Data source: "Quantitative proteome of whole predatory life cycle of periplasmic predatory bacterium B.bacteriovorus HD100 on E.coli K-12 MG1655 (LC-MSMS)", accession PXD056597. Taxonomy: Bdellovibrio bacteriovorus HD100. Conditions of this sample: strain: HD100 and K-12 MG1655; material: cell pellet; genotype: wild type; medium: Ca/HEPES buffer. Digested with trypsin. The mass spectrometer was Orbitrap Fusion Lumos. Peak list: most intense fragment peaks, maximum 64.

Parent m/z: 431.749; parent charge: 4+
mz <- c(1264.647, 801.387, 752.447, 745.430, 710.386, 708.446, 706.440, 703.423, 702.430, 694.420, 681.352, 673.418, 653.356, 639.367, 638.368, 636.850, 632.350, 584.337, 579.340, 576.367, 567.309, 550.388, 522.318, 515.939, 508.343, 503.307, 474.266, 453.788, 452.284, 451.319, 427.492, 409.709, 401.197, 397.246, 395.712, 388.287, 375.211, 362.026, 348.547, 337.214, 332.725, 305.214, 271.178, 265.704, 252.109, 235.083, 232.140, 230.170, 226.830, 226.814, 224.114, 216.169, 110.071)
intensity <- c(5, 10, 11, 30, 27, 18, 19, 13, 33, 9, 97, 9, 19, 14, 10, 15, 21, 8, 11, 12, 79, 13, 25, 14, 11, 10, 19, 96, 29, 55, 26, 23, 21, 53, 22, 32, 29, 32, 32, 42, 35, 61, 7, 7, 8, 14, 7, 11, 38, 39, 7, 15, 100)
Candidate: [TMTpro]-FDNHLEGRK[TMTpro]
Chance of being right: 99%
Other candidates: nothing close
Mods: a TMTpro tag on the N-terminus and a TMTpro tag on K9
Formula: C64[13C]14H124N18[15N]4O21
Intensity explained: 57%
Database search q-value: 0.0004
Protein: CheW2 protein (cheW2, Q6MJF0)
Organism: Bdellovibrio bacteriovorus
Ions assigned: imm. H at 110.071; int NH-28 at 224.114; int NH at 252.109; whole tag at 305.214; y3(2+) at 332.725; y6(3+) at 348.547; y4(2+) at 397.246; b4-17(2+) at 401.197; b4(2+) at 409.709; precursor-17(4+) at 427.492; y1 at 451.319; b1 at 452.284; y5(2+) at 453.788; y6(2+) at 522.318; b2 at 567.309; y7(2+) at 579.340; y8(2+) at 636.850; a3 at 653.356; b3 at 681.352; b4-17 at 801.387